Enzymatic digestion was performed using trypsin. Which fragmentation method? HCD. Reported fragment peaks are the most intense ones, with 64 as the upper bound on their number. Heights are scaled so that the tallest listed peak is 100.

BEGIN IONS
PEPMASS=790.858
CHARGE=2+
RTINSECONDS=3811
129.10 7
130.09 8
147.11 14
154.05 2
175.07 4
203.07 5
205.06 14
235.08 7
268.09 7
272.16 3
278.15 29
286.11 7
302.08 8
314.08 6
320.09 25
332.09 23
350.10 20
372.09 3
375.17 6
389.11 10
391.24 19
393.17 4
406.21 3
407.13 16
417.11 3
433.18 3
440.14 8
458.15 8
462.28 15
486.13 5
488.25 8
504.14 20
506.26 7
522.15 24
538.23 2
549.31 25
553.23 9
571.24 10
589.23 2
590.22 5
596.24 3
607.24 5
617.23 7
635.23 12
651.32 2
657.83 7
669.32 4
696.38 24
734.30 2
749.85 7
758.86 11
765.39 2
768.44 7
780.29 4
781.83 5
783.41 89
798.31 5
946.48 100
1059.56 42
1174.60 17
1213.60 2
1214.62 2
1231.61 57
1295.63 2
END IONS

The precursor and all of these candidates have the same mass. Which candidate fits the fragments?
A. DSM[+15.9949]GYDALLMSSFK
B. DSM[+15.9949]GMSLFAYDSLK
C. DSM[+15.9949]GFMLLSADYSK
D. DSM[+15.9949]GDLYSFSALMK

D - DSM[+15.9949]GDLYSFSALMK.

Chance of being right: 0.99
Annotated peaks:
147.11: y1
278.15: y2
391.24: y3
462.28: y4
549.31: y5
696.38: y6
783.41: y7
946.48: y8
1059.56: y9
1174.60: y10
1231.61: y11
203.07: b2
350.10: b3
407.13: b4
522.15: b5
635.23: b6
798.31: b7
129.10: y1-H2O
130.09: y1-NH3
765.39: y7-H2O
1213.60: y11-H2O
286.11: b3-CH4SO
332.09: b3-H2O
389.11: b4-H2O
458.15: b5-CH4SO
504.14: b5-H2O
571.24: b6-CH4SO
617.23: b6-H2O
734.30: b7-CH4SO
780.29: b7-H2O
175.07: a2
607.24: a6
758.86: precursor-CH4SO^2
205.06: int(M[+15.9949]G)
235.08: int(SM[+15.9949])
272.16: int(SAL)
320.09: int(M[+15.9949]GD)
433.18: int(M[+15.9949]GDL)